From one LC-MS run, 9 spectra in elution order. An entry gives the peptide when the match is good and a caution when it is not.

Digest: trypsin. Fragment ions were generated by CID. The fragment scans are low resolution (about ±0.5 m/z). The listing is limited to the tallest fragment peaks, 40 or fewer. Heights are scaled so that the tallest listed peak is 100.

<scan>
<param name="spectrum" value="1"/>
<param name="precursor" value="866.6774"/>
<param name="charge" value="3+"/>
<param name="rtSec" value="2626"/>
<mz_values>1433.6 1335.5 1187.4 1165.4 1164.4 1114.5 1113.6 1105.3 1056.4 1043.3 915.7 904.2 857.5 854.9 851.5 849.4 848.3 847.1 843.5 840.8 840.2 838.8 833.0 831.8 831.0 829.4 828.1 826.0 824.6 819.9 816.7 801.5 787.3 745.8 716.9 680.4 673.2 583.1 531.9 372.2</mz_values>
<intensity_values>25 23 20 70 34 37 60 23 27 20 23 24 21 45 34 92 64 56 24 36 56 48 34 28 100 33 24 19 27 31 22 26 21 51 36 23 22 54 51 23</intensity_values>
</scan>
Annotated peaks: y3+ at 372.2, y4+ at 531.9, y10+ at 1164.4, y16++ at 848.3, b10+ at 1105.3, b14+ at 1433.6, b15++ at 745.8, b17++ at 838.8, b21++ at 1113.6, y7-NH3+ at 904.2, a6+ at 673.2
Proposed peptide: VPNFDQSDSDGDGVGDAC[+57.0215]DNC[+57.0215]PQK selected as M+1
Est. probability: 0.40
Next best: VPNFDQSDSDGDGVGDAC[+57.0215]DN[+0.9840]C[+57.0215]PQK (confidence 0.05)
Precursor neutral mass: 2597.010 Da (M+1 peak)

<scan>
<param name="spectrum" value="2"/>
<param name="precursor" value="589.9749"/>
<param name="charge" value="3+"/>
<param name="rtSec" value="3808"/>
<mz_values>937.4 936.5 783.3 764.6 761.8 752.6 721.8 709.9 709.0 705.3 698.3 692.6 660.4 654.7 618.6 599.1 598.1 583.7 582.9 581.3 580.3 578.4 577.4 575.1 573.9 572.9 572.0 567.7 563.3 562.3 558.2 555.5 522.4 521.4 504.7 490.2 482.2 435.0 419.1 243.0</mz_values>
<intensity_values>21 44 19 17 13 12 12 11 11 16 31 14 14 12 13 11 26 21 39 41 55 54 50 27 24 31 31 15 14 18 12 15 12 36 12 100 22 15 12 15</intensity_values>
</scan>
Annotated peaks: y4+ at 598.1, y9++ at 558.2, y13++ at 761.8, b10++ at 521.4, y4-H2O+ at 580.3, y4+ iso1 at 599.1
Proposed peptide: FVVHGLTTGEQ[+0.9840]YIFR
Est. probability: 0.30
Next best: n/a
Precursor neutral mass: 1766.903 Da

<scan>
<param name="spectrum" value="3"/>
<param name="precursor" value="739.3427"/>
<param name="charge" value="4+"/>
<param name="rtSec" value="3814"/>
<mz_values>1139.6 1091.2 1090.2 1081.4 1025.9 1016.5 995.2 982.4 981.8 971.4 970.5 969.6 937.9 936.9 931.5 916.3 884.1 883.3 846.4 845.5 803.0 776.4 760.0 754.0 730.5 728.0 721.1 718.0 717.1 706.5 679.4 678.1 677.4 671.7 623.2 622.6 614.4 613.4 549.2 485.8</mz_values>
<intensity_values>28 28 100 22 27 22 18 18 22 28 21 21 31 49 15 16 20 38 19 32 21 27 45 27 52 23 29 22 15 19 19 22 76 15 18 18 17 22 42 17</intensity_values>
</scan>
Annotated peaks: y4+ at 549.2, y5+ at 677.4, y6+ at 776.4, b16++ at 916.3, b17++ at 981.8, b18++ at 1025.9, b19++ at 1090.2, b20++ at 1139.6, b20+++ at 760.0, b21+++ at 803.0, b24+++ at 936.9, b12-H2O++ or y13-H2O++ at 730.5, b8-NH3+ or b18-H2O++ at 1016.5
Proposed peptide: ENYLSEHC[+57.0215]PPLHIPGSMSEVQELC[+57.0215]K
Est. probability: 0.85
Next best: n/a
Elemental formula: C126H196N34O42S3 | Matched intensity: 47% | Precursor neutral mass: 2953.342 Da | Order not fixed by the main ion series: E1-S16, E22-C24

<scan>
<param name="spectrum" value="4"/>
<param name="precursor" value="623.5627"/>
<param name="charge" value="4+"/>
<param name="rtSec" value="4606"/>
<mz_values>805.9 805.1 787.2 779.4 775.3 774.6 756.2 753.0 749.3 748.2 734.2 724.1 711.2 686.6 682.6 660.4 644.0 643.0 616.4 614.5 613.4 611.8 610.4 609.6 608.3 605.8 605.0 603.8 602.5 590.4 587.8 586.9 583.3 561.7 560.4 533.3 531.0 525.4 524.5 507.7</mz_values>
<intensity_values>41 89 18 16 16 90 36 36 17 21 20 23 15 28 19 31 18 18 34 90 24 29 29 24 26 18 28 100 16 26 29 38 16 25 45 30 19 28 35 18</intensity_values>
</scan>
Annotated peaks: y5+ at 616.4, y11++ at 603.8, y12++ at 660.4, y21+++ at 774.6, b11++ at 586.9
Proposed peptide: VASILHDDCAFLSAFGDLSKPER
Est. probability: 0.85
Next best: n/a
Elemental formula: C110H171N29O35S | Matched intensity: 23% | Precursor neutral mass: 2490.222 Da | Order not fixed by the main ion series: V1-A2, S3-F11, S13-L18, S19-R23

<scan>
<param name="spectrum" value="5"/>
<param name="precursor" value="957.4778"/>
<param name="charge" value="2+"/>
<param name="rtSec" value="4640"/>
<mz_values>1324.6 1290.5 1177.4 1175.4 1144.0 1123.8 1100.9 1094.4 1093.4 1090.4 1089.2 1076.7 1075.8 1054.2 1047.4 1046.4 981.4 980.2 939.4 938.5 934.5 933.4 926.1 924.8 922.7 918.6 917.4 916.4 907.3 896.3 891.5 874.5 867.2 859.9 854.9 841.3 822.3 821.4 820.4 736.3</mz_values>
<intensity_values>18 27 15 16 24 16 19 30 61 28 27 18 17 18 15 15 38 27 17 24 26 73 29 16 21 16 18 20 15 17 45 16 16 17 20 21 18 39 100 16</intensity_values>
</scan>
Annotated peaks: y8+ at 820.4, y9+ at 933.4, y10+ at 1046.4, y11+ at 1177.4, y12+ at 1324.6, b8+ at 981.4, b11+ at 1290.5, y8+ iso1 at 821.4, y9+ iso1 at 934.5
Proposed peptide: LAM[+15.9949]Q[+0.9840]EFMILPVGASSFR
Est. probability: 0.40
Next best: n/a
Precursor neutral mass: 1912.941 Da

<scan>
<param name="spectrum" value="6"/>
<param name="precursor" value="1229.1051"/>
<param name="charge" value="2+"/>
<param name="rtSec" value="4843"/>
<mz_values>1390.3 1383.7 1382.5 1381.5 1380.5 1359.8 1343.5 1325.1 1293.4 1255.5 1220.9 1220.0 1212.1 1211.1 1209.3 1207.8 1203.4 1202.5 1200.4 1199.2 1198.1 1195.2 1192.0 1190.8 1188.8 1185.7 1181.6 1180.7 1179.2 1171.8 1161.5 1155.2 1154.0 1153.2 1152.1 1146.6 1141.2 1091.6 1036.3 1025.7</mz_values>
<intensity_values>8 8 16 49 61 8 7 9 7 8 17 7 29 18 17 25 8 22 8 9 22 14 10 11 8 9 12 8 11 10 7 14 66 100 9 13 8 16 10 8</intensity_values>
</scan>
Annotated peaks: precursor-H2O++ at 1220.0
Proposed peptide: QFLEELLTTQCDRFSQEEIK
Est. probability: 0.70
Next best: n/a
Precursor neutral mass: 2456.196 Da

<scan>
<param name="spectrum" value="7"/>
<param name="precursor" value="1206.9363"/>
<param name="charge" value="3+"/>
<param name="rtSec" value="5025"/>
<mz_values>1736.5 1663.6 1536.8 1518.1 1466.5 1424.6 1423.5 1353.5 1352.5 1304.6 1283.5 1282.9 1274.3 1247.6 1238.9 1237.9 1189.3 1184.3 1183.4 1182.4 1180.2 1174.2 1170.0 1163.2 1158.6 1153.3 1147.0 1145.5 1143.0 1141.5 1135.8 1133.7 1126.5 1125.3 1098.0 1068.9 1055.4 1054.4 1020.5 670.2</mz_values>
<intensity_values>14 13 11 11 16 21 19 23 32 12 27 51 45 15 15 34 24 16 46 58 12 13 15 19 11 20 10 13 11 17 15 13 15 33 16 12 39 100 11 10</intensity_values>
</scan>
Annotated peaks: y5+ at 670.2, y9+ at 1054.4, y10+ at 1125.3, y11+ at 1182.4, y13+ at 1352.5, y14+ at 1423.5, b11+ at 1304.6, b19++ at 1098.0, b20++ at 1133.7, b23++ at 1247.6, b24++ at 1282.9, b29++ at 1518.1, b32++ at 1736.5, y9+ iso1 at 1055.4, y11+ iso1 at 1183.4, y13+ iso1 at 1353.5
Proposed peptide: ISNLKENTLYQFQVSAMNIAGLGAPSTVSEC[+57.0215]FK selected as M+1
Est. probability: 0.80
Next best: n/a
Precursor neutral mass: 3617.787 Da (M+1 peak)

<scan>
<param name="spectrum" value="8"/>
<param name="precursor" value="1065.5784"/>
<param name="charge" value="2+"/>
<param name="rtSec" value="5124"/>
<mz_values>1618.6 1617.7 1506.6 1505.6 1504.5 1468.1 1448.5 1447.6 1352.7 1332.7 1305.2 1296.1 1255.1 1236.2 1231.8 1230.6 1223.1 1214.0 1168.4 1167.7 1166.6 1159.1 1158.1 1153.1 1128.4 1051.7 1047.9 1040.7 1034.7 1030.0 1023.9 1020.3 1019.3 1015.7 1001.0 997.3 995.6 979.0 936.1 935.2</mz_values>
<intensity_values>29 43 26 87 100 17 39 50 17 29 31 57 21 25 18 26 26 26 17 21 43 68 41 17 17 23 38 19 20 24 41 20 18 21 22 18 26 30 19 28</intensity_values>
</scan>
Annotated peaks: y12+ at 1447.6, y13+ at 1504.5, y14+ at 1617.7, y12+ iso1 at 1448.5, y13+ iso1 at 1505.6, y14+ iso1 at 1618.6
Proposed peptide: LGELVLGPYDNTVVLEELR selected as M+1
Est. probability: 0.30
Next best: n/a
Precursor neutral mass: 2129.142 Da (M+1 peak)

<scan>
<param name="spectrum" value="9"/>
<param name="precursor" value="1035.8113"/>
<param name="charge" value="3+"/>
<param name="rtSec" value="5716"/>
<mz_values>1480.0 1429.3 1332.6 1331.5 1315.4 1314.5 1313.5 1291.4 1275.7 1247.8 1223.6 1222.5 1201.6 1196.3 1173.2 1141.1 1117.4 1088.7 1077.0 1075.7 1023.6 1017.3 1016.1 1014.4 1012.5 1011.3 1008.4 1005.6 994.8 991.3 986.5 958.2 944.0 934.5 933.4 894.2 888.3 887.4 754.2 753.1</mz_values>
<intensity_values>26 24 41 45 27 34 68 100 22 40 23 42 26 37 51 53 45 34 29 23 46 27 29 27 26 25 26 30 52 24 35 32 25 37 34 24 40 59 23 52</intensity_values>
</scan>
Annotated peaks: y6+ at 753.1, y15++ at 887.4, y16++ at 944.0, y17++ at 994.8, b9+ at 933.4, b11+ at 1117.4, b13+ at 1331.5, b12-NH3+ at 1201.6, b13-H2O+ at 1313.5, b26++ or y12+ at 1429.3, y6+ iso1 at 754.2, b13-H2O+ iso1 at 1314.5, b13+ iso1 at 1332.6
Proposed peptide: AGQYDGLVELATIC[+57.0215]ALC[+57.0215]NDSSLDFNETK selected as M+1
Est. probability: 0.55
Next best: n/a
Precursor neutral mass: 3104.412 Da (M+1 peak)